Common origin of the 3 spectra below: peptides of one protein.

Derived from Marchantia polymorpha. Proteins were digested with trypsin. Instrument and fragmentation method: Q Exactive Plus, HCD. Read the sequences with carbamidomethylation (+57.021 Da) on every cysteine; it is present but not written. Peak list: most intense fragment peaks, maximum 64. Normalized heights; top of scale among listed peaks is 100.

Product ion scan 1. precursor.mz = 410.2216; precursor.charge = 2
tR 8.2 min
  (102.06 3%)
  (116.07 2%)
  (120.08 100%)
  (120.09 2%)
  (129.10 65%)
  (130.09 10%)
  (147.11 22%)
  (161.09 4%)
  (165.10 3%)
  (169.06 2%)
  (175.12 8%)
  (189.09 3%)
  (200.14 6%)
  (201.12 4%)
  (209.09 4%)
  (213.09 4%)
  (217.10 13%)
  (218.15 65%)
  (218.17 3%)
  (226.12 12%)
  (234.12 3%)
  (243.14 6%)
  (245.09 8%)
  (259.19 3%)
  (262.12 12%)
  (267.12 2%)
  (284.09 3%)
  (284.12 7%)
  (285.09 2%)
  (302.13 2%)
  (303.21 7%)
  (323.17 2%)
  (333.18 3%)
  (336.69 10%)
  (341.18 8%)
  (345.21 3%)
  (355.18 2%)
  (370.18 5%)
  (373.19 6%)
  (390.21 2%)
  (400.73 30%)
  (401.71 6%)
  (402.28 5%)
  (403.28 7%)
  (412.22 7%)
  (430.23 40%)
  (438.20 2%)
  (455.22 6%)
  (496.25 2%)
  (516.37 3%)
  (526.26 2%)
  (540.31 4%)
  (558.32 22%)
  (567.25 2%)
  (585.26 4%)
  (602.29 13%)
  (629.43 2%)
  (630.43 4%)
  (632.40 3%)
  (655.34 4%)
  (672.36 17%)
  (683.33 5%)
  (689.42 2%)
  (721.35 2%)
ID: FNKPDAK, probability 0.99
Fragment assignments: 120.08: imm. F, 129.10: y1-H2O, 130.09: y1-NH3, 147.11: y1, 200.14: y2-H2O, 201.12: y2-NH3, 213.09: int(PD), 218.15: y2, 234.12: a2, 243.14: int(NK), 245.09: b2-NH3, 262.12: b2, 284.12: int(PDA), 333.18: y3, 336.69: y6++, 341.18: int(KPD), 373.19: b3-NH3, 390.21: b3, 401.71: parent-NH3++, 412.22: y4-H2O, 430.23: y4, 455.22: int(NKPD), 540.31: y5-H2O, 558.32: y5, 585.26: b5-NH3, 602.29: b5, 655.34: y6-NH3, 672.36: y6

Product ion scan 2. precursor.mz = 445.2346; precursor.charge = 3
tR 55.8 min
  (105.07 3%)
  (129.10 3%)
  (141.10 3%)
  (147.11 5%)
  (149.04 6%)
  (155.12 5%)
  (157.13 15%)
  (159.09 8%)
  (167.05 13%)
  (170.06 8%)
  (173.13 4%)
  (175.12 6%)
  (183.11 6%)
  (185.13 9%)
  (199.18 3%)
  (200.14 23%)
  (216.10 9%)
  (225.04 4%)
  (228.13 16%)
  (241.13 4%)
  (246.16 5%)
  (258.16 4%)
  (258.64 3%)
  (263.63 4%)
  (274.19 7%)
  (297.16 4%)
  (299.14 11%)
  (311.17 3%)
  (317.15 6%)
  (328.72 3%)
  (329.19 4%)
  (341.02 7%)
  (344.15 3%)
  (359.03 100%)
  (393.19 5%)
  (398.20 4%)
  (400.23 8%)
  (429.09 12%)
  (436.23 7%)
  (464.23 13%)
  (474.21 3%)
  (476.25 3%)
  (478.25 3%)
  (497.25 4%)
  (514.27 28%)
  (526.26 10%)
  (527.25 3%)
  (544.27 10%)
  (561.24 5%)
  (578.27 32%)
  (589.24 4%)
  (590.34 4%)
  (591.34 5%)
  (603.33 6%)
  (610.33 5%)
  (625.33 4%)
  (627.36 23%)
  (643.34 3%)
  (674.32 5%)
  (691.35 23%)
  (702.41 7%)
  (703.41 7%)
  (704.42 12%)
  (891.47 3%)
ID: NLSQTVLNAM[+15.9949]AR, probability 0.99
Fragment assignments: 175.12: y1, 200.14: a2, 228.13: b2, 246.16: y2, 297.16: b3-H2O, 299.14: int(SQT-H2O), 317.15: int(SQT), 393.19: y3, 400.23: y4-CH4SO, 464.23: y4, 514.27: y5-CH4SO, 526.26: b5-H2O, 527.25: b5-NH3, 544.27: b5, 561.24: y5-NH3, 578.27: y5, 610.33: y11++, 625.33: b6-H2O, 627.36: y6-CH4SO, 643.34: b6, 674.32: y6-NH3, 691.35: y6, 891.47: y8

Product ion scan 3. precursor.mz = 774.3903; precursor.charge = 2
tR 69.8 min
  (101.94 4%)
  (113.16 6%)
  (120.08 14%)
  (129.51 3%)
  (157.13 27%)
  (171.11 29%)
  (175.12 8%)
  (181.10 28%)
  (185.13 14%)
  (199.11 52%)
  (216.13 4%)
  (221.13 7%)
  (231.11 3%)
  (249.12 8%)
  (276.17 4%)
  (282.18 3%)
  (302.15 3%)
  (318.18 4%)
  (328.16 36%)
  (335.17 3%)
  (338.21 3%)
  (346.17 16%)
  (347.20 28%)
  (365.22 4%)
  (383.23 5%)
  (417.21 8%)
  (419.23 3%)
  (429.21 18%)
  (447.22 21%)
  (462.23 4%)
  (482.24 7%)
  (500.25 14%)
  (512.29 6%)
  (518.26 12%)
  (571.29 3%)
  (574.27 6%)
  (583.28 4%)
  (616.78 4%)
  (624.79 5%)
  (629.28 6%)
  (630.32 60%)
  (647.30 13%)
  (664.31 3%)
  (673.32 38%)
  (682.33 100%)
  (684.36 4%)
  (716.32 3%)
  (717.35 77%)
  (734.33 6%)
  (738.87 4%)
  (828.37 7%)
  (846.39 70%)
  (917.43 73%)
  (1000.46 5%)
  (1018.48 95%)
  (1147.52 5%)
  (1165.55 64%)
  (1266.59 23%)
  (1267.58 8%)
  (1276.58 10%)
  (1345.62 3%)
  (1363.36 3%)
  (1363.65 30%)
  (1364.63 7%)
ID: ALPTFTAESPADATR, probability 0.99
Fragment assignments: 120.08: imm. F, 157.13: a2, 171.11: int(PT-CO), 175.12: y1, 181.10: int(PT-H2O), 185.13: b2, 199.11: int(PT), 221.13: int(TF-CO), 231.11: int(TF-H2O), 249.12: int(TF), 276.17: y2, 282.18: b3, 328.16: int(PTF-H2O), 346.17: int(PTF), 347.20: y3, 365.22: b4-H2O, 383.23: b4, 447.22: int(PTFT), 462.23: y4, 512.29: b5-H2O, 518.26: int(PTFTA), 574.27: y11-H2O++, 583.28: y11++, 624.79: y12-H2O++, 630.32: y6, 647.30: int(PTFTAE), 673.32: y13-H2O++, 682.33: y13++, 684.36: b7-H2O, 717.35: y7, 738.87: y14++, 846.39: y8, 917.43: y9, 1000.46: y10-H2O, 1018.48: y10, 1165.55: y11, 1266.59: y12, 1363.65: y13

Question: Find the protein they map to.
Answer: transketolase (AXG93_3340s1130, A0A176VV86).

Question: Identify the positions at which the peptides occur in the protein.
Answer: FNKPDAK (351-357), ALPTFTAESPADATR (556-570), NLSQTVLNAMAR (571-582).

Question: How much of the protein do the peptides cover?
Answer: 34 of 877 residues covered (4%).